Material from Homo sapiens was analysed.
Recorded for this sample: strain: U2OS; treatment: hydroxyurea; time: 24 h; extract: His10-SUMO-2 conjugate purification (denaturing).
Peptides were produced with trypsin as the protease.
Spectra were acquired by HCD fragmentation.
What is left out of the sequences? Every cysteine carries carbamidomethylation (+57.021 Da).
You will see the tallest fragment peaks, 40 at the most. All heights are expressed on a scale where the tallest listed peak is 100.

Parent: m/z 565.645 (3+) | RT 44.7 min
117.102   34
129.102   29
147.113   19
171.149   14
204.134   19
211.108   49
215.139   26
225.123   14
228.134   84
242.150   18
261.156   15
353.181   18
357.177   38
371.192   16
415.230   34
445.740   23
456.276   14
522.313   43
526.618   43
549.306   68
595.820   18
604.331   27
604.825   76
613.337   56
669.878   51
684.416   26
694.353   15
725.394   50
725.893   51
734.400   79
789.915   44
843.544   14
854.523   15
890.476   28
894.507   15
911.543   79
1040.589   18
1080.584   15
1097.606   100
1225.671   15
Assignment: VQELQGEGGIRLPNGK, firm
Formula: C72H123N23O24
Share of listed intensity explained: 79%
Bonds covered: 11 of 15
Observed mass: 1693.913 Da
Stretches of unproven order: V1-Q2, G9-I10, R11-L12, P13-N14
Explained peaks:
ion	m/z
y11	1097.606
b2	228.134
y9	911.543
y14²⁺	734.400
y12-NH3²⁺	604.825
y11²⁺	549.306
y12²⁺	613.337
y13²⁺	669.878
y14-NH3²⁺	725.893
y14-H2O²⁺	725.394
b2-NH3	211.108
y15-NH3²⁺	789.915
b3	357.177
y4	415.230
y1-H2O	129.102
y12-H2O²⁺	604.331
y6	684.416
y2	204.134
y1	147.113
y10	1040.589
int(QEL-H2O)	353.181
int(LQ)	242.150
int(QEL)	371.192
y11-NH3	1080.584
y8	854.523
y12	1225.671
y9²⁺	456.276